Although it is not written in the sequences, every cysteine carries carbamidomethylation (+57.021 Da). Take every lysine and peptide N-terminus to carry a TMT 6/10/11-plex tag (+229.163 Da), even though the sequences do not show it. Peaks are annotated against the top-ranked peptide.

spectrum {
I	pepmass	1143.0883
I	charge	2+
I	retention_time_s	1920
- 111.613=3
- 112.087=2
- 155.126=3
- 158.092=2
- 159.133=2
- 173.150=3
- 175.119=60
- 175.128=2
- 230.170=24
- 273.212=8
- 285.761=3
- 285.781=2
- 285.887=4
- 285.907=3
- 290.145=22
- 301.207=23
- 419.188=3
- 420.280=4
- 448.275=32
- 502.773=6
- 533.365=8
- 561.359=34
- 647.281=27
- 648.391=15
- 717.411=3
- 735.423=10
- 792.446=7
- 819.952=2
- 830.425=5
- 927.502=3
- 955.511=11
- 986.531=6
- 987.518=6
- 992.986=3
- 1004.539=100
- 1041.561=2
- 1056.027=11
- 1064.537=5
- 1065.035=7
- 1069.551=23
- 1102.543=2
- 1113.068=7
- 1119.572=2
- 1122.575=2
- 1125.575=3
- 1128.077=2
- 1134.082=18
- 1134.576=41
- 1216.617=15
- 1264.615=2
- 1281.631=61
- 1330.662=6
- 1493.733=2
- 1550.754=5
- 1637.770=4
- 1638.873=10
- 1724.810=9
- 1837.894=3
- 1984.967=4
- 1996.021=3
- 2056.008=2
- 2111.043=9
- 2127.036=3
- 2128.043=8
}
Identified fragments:
* 175.12 = y1
* 290.15 = y2
* 419.19 = y3
* 647.28 = y5
* 1004.54 = y6
* 1119.57 = y7
* 1216.62 = y8
* 1330.66 = y9
* 1493.73 = y10
* 1550.75 = y11
* 1637.77 = y12
* 1724.81 = y13
* 1837.89 = y14
* 1984.97 = y15
* 992.99 = y15++
* 301.21 = b1
* 448.28 = b2
* 561.36 = b3
* 648.39 = b4
* 735.42 = b5
* 792.45 = b6
* 955.51 = b7
* 1069.55 = b8
* 1281.63 = b10
* 819.95 = b11++
* 1996.02 = b14
* 2111.04 = b15
* 1056.03 = b15++
* 158.09 = y1-NH3
* 986.53 = y6-H2O
* 987.52 = y6-NH3
* 1102.54 = y7-NH3
* 717.41 = b5-H2O
* 1264.62 = b10-NH3
* 273.21 = a1
* 420.28 = a2
* 533.37 = a3
* 1041.56 = a8
* 1134.08 = p-H2O++
* 1134.58 = p-NH3++
* 112.09 = imm R-NH3
* 230.17 = whole tag
Top hit: AFISSGYNPDKPMEDR (99%)
Modified residues: only the fixed ones | Matched intensity: 88% | Protein: Dissimilatory-type sulfite reductase subunit beta (dsrB, A0A6P1ZKV4) | Location: 2-17 | Organism: Oceanidesulfovibrio marinus

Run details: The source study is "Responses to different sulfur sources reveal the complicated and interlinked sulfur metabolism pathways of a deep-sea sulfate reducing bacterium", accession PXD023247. This one is from Oceanidesulfovibrio marinus. The protease used was trypsin. Measured on Q Exactive Plus (HCD).